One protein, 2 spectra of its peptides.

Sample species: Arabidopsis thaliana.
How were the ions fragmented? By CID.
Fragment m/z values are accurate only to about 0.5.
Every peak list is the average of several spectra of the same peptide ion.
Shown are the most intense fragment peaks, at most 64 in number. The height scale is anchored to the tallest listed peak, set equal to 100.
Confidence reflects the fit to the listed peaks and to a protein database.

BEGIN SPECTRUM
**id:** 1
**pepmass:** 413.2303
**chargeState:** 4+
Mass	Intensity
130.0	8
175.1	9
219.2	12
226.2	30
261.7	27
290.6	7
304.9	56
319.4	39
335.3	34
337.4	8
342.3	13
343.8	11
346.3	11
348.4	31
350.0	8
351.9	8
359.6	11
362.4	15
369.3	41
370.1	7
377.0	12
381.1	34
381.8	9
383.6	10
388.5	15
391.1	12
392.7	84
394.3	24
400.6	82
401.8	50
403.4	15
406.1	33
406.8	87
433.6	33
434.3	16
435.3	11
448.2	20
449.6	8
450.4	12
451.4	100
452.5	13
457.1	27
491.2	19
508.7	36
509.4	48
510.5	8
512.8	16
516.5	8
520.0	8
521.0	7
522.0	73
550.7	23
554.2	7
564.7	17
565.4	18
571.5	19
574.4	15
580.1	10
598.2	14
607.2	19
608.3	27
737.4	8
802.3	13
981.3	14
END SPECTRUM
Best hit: [iTRAQ8plex]-GFVEEDFAK[iTRAQ8plex]
Chance of being right: 99%
Runners-up: nothing close
Annotated peaks: 451.4 [y1] | 226.2 [y1^2] | 261.7 [y2^2] | 335.3 [y3^2] | 392.7 [y4^2] | 457.1 [y5^2] | 522.0 [y6^2] | 571.5 [y7^2] | 362.4 [b1] | 509.4 [b2] | 608.3 [b3] | 737.4 [b4] | 369.3 [b4^2] | 433.6 [b5^2] | 981.3 [b6] | 564.7 [b7^2] | 491.2 [b6^2 or b2-18] | 452.5 [y1+i] | 510.5 [b2+i]

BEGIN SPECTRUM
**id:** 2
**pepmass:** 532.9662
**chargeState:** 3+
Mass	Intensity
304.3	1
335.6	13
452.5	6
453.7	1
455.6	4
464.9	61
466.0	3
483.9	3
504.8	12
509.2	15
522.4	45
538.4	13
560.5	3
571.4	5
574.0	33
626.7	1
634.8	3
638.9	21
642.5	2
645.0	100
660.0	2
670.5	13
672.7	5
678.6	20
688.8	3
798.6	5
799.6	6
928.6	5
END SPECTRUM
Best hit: [iTRAQ8plex]-HEVEEFAK[iTRAQ8plex]
Chance of being right: 99%
Runners-up: nothing close
Annotated peaks: 522.4 [y2] | 798.6 [y4] | 571.4 [b2] | 670.5 [b3] | 799.6 [b4] | 928.6 [b5] | 538.4 [b6^2] | 574.0 [b7^2] | 504.8 [y6-18^2] | 642.5 [a3] | 335.6 [b3^2 or y3^2]

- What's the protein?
  Serine hydroxymethyltransferase 1, mitochondrial (SHM1, Q9SZJ5).

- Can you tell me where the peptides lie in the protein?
  GFVEEDFAK (440-448), HEVEEFAK (494-501).

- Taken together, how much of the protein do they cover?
  17 of 517 residues covered (3%).